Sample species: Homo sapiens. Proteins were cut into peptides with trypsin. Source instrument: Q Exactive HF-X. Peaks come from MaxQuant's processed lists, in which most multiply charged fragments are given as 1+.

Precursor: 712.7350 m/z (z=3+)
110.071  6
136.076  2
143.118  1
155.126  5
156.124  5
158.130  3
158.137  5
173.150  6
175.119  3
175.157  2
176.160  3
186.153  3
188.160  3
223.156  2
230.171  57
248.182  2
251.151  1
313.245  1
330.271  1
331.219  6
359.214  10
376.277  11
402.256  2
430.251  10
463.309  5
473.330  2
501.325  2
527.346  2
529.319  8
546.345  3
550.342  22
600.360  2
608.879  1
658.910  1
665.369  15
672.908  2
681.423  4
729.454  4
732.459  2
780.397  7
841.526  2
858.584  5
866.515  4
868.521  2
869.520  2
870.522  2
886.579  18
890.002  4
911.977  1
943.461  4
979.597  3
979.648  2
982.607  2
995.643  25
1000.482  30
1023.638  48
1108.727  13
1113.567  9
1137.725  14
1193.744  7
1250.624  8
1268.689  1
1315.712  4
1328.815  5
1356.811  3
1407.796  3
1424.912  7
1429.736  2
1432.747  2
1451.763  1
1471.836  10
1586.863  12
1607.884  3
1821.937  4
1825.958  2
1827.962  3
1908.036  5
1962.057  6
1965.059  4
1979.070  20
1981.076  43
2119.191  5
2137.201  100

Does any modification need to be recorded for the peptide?
Yes, it carries a TMT 6/10/11-plex tag on the N-terminus, a TMT 6/10/11-plex tag on K4 and a TMT 6/10/11-plex tag on K13.

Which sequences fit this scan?
[+229.1629]-EAVK[+229.1629]HIGYDDSSK[+229.1629] [near certain, 99%]

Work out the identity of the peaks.
110.071 -> H immonium; 136.076 -> Y immonium; 223.156 -> y2-18^2; 230.171 -> intact tag; 331.219 -> a1; 359.214 -> b1; 376.277 -> y1; 402.256 -> a2; 430.251 -> b2; 463.309 -> y2; 501.325 -> a3; 529.319 -> b3; 550.342 -> y3; 665.369 -> y4; 780.397 -> y5; 858.584 -> a4; 886.579 -> b4; 943.461 -> y6; 995.643 -> a5; 1000.482 -> y7; 1023.638 -> b5; 1113.567 -> y8; 1193.744 -> b7; 1250.624 -> y9; 1328.815 -> a8; 1356.811 -> b8; 1471.836 -> b9; 1586.863 -> b10; 1607.884 -> y10

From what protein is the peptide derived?
S-adenosylmethionine synthase isoform type-2 (MAT2A, P31153), residues 85 to 97.

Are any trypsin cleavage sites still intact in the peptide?
Missed sites: 1, after K4.